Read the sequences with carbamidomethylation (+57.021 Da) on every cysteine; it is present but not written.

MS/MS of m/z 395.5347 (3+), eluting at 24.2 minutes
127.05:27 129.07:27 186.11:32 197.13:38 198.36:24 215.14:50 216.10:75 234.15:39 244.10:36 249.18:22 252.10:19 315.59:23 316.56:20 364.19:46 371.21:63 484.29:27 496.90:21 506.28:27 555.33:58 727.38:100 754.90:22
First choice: TNELGDAIHSK
Confidence: 99%
Elemental formula: C49H81N15O19 | Monoisotopic mass: 1183.5833 Da | Share of listed intensity explained: 60% | Protein's organism: Trichoplusia ni | Observed mass: 1183.582 Da
Explained peaks: 234.15 = y2, 371.21 = y3, 186.11 = y3++, 484.29 = y4, 555.33 = y5, 727.38 = y7, 364.19 = y7++, 216.10 = b2, 244.10 = NE internal

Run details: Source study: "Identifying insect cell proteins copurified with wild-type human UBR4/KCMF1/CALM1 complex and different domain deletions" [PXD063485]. The biological material was derived from Trichoplusia ni. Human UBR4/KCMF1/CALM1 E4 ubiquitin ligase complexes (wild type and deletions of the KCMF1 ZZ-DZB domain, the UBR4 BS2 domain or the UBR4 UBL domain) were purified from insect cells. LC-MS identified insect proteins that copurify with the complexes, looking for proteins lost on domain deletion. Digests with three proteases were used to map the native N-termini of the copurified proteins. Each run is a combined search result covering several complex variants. Recorded for this sample: strain: High Five cells; material: purified recombinant human UBR4/KCMF1/CALM1 complex with copurified insect proteins; extract: HisTrap affinity and size-exclusion purification. The digest was prepared with trypsin. Peptides were fragmented with HCD and the spectra were recorded on Orbitrap Exploris 480.